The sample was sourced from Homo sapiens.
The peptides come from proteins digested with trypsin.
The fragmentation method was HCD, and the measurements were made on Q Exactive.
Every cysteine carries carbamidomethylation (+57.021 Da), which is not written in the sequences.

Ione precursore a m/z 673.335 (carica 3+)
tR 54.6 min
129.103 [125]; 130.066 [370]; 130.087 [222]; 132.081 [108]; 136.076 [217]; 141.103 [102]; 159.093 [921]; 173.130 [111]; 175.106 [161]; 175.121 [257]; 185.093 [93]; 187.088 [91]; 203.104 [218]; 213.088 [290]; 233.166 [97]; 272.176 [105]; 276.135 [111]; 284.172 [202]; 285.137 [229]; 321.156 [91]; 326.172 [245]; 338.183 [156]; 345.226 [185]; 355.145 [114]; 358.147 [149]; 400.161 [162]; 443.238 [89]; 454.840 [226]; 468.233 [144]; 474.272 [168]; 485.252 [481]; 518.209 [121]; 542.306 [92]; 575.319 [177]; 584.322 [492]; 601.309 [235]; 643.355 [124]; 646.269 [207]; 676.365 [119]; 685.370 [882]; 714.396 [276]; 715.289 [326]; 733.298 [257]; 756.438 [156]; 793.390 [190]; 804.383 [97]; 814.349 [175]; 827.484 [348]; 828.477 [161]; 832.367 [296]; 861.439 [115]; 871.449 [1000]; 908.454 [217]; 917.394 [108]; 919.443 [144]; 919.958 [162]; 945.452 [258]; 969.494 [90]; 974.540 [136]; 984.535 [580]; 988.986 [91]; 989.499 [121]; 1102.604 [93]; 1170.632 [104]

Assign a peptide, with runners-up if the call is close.
TTPPCYQSVLWTVFYR - secure, 99%

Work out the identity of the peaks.
Y immonium at 136.08 | W immonium at 159.09 | a2 at 175.11 | y1 at 175.12 | b2-H2O at 185.09 | b2 at 203.10 | y2-NH3 at 321.16 | y2 at 338.18 | PPC internal at 355.15 | y3 at 485.25 | PPCY internal at 518.21 | y8++ at 542.31 | y4 at 584.32 | PPCYQ internal at 646.27 | y5 at 685.37 | PPCYQS internal at 733.30 | y6 at 871.45 | y14++ at 908.45 | b8-H2O at 917.39 | y7 at 984.54 | y9 at 1170.63